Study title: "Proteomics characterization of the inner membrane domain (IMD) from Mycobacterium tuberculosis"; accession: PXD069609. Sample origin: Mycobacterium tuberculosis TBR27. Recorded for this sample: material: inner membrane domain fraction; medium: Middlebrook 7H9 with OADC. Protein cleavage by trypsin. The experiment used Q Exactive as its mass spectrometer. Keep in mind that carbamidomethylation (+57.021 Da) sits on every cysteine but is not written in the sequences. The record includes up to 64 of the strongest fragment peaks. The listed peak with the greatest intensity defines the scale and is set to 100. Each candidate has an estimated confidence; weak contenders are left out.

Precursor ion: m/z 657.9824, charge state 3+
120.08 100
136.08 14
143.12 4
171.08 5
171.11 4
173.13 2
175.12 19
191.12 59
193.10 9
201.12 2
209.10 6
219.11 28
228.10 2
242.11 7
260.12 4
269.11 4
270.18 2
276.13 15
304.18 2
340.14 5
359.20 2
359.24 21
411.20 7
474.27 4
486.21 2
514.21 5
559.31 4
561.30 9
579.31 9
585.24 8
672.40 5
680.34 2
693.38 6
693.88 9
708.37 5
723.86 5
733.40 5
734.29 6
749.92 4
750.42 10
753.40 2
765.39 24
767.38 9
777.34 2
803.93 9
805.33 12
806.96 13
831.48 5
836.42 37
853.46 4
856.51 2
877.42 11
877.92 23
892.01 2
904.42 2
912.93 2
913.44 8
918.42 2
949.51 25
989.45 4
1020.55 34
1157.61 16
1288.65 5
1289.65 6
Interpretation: FAGYSSAMHAIAGFSDALR
Match confidence: very high, 99%
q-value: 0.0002
Observed mass: 1970.925 Da
Order taken from the database: A17-L18
Peak identities:
ion	m/z
imm F	120.08
imm Y	136.08
y1+	175.12
a2+	191.12
int(HA)	209.10
b2+	219.11
int(MH)	269.11
b3+	276.13
int(AMH)	340.14
y3+	359.24
y4+	474.27
y5+	561.30
y11++	579.31
y13++	680.34
y6+	708.37
y14++	723.86
y7+	765.39
y15++	767.38
y8+	836.42
y17++	877.42
y18-NH3++	904.42
y18++	912.93
y9+	949.51
y10+	1020.55
y11+	1157.61
y12+	1288.65
y12+ isotope	1289.65